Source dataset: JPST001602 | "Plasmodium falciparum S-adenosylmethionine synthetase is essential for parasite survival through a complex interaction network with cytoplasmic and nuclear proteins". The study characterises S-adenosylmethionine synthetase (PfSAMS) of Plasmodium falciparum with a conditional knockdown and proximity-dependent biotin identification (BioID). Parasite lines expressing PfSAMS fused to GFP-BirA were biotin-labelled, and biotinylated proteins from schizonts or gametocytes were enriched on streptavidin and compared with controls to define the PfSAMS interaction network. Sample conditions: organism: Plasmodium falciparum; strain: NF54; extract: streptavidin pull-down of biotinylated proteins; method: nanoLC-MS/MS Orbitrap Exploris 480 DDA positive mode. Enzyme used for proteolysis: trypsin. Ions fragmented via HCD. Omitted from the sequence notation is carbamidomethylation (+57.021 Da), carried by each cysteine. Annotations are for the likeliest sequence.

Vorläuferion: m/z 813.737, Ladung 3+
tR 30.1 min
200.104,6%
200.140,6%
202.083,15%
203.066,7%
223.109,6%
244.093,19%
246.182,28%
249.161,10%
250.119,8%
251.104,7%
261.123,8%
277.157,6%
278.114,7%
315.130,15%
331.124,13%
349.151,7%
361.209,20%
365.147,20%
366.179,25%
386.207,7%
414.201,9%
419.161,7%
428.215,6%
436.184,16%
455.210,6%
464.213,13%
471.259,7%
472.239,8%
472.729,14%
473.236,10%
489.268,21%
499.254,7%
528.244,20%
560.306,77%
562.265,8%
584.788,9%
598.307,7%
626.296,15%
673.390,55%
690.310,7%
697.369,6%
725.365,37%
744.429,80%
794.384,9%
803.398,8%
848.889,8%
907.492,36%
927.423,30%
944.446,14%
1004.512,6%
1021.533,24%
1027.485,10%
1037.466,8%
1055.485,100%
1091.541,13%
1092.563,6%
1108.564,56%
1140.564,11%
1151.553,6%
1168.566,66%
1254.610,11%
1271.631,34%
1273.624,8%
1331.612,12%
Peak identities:
| m/z | ion |
|---|---|
| 246.182 | y2 +VK |
| 361.209 | y3 +D |
| 489.268 | y4 +Q |
| 560.306 | y5 +A |
| 673.390 | y6 +I |
| 744.429 | y7 +A |
| 907.492 | y8 +Y |
| 1021.533 | y9 +N |
| 1108.564 | y10 +S |
| 1271.631 | y11 +Y |
| 366.179 | b3 +IDH |
| 626.296 | b5 +PY |
| 725.365 | b6 +V |
| 927.423 | b8 +SD |
| 464.213 | b8^2 |
| 1055.485 | b9 +Q |
| 528.244 | b9^2 |
| 1168.566 | b10 +L |
| 584.788 | b10^2 |
| 471.259 | y4-18 |
| 472.239 | y4-17 |
| 1004.512 | y9-17 |
| 1091.541 | y10-17 |
| 1254.610 | y11-17 |
| 794.384 | b7-18 |
| 455.210 | b8-18^2 |
| 1037.466 | b9-18 |
| 697.369 | a6 |
| 1027.485 | a9 |
| 1140.564 | a10 |
| 200.104 | internal AQ |
| 202.083 | internal SN |
| 203.066 | internal SD |
| 223.109 | internal YS-28 |
| 244.093 | internal DQ |
| 249.161 | internal LY-28 |
| 250.119 | internal NY-28 |
| 251.104 | internal YS |
| 261.123 | internal PY |
| 277.157 | internal LY |
| 278.114 | internal NY |
| 315.130 | internal AQD |
| 331.124 | internal SDQ |
| 349.151 | internal NYA |
| 365.147 | internal YSN |
| 414.201 | internal AQDV |
| 428.215 | internal IAQD |
| 436.184 | internal SNYA |
| 690.310 | internal PYVSDQ |
Likeliest peptide: IDHPYVSDQLYSNYAIAQDVK (prob. 0.99)
Molecular formula: C110H163N27O36; Theoretical neutral mass: 2438.1754 Da; Explained intensity: 89%; Bond coverage: 15 of 20; Neutral mass: 2438.189 Da; Stretches of unproven order: I1-H3, P4-Y5, S7-D8, V20-K21